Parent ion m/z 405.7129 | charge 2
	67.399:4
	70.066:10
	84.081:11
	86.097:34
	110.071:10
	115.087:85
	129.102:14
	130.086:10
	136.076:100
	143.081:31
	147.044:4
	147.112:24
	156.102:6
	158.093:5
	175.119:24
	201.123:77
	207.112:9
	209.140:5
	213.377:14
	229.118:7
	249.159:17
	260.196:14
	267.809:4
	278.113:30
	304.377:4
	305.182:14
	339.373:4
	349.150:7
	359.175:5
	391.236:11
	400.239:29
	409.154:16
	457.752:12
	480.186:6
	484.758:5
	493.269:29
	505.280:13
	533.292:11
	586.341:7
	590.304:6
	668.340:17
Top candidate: AAYNMIK
ID confidence: 99%
Modified residues: none
Chemical formula: C36H59N9O10S
Explained intensity: 58%
Bonds covered: 5 of 6
Observed mass: 809.411 Da
Ions assigned: immonium K-NH3 = 84.081; immonium L/I = 86.097; a2+ = 115.087; y1-H2O+ = 129.102; y1-NH3+ = 130.086; immonium Y = 136.076; b2+ = 143.081; y1+ = 147.112; y2+ = 260.196; YN internal = 278.113; AYN internal = 349.150; NMI internal = 359.175; y3+ = 391.236; YNM internal = 409.154; AYNM internal = 480.186; y4+ = 505.280; y5+ = 668.340

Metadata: Source species: Maribacter sp. MAR_2009_72. Sample details: strain: MAR_2009_72 (DSM 29384); material: cells; medium: HaHa_100V with 0.3 g/L casamino acids; treatment: galactose; dose: 2 g/L; time: harvest at OD600 0.25. Digestion enzyme: trypsin. MS/MS on Q Exactive HF, fragmentation by HCD.